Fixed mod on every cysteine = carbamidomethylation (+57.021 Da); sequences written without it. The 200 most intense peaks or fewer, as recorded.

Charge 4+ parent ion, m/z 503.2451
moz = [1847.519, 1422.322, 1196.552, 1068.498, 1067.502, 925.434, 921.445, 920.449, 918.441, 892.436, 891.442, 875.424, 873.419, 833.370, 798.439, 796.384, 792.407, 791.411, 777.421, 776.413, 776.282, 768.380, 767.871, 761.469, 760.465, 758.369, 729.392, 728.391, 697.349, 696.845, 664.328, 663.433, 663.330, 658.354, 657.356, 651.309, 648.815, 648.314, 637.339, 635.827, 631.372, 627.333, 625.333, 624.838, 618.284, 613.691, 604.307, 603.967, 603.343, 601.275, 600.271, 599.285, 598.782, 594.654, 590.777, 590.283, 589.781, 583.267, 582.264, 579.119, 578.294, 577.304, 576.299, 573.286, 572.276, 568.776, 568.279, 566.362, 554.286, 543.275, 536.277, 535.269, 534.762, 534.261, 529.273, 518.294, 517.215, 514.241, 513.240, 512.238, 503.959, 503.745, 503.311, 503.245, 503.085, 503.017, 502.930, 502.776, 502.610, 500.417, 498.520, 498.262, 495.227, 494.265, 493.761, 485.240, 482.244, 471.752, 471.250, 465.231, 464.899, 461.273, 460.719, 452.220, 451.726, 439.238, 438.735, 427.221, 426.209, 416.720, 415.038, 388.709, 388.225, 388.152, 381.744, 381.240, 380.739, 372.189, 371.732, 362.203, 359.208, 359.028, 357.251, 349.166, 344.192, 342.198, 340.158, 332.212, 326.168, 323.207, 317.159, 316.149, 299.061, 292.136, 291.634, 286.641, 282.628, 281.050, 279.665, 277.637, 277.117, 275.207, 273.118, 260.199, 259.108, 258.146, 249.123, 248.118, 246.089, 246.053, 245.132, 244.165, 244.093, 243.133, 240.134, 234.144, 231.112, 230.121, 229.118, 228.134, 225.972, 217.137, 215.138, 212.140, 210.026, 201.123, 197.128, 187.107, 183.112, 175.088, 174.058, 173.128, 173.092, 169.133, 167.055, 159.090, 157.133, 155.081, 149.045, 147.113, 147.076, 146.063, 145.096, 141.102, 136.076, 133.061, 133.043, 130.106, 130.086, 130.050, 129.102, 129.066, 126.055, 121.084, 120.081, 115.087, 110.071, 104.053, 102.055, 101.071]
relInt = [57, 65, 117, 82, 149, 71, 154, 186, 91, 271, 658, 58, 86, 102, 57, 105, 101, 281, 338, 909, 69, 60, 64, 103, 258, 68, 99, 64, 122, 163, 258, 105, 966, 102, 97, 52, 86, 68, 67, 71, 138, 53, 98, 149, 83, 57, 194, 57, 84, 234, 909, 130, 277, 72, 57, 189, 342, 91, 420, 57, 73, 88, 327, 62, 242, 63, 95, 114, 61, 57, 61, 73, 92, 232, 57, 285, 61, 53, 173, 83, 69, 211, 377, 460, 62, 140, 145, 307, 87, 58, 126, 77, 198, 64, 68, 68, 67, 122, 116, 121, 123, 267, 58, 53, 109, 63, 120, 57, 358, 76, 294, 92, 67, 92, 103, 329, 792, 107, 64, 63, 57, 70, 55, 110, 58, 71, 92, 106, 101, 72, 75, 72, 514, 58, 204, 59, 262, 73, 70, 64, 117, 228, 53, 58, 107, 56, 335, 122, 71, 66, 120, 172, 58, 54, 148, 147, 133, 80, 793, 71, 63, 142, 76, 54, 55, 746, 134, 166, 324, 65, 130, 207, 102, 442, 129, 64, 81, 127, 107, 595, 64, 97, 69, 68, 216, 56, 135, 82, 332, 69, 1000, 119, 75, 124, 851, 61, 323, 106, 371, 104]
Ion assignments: 147.113 y1+ +K, 275.207 y2+ +K, 518.294 y4+ +NE, 631.372 y5+ +I, 791.411 y6+ +C, 920.449 y7+ +E, 1067.502 y8+ +F, 534.261 y8++, 1196.552 y9+ +E, 598.782 y9++, 648.314 y10++ +V, 696.845 y11++ +P, 464.899 y11+++, 603.967 y15+++, 618.284 b6+, 129.102 y1-H2O+, 130.086 y1-NH3+, 451.726 y7-H2O++, 452.220 y7-NH3++, 589.781 y9-H2O++, 426.209 b4-H2O+, 513.240 b5-H2O+, 600.271 b6-H2O+, 349.166 b7-H2O++, 796.384 b8-H2O+, 925.434 b9-H2O+, 102.055 a1+, 173.092 a2+, 503.245 prec++++, 326.168 internal PVE, 372.189 internal NEK, 120.081 immonium F, 133.043 immonium C(cam), 121.084 immonium F isotope, 130.106 y1-H2O+ isotope, 465.231 y11+++ isotope, 514.241 b5-H2O+ isotope, 534.762 y8++ isotope, 590.283 y9-H2O++ isotope, 599.285 y9++ isotope, 601.275 b6-H2O+ isotope, 648.815 y10++ isotope, 697.349 y11++ isotope, 792.407 y6+ isotope, 921.445 y7+ isotope, 1068.498 y8+ isotope
Proposed sequence: EASRSSPVEFECINEKK
Assignment confidence: confident
PTMs: only the fixed ones
Molecular formula: C84H136N24O31S
Monoisotopic mass: 2008.9524 Da
Explained intensity: 31%
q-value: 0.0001
Protein match: Copine-3 (CPNE3, O75131)
Residues: 238-254
Neutral mass: 2008.951 Da

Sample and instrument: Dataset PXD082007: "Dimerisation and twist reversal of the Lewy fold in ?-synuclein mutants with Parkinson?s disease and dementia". Organism of origin: Homo sapiens. Experimental condition: material: brain; extract: sarkosyl-insoluble fraction; clinical group: Parkinson's disease; method: label-free LC-MS/MS, Q Exactive Plus. Protein cleavage by trypsin. Acquired with HCD fragmentation.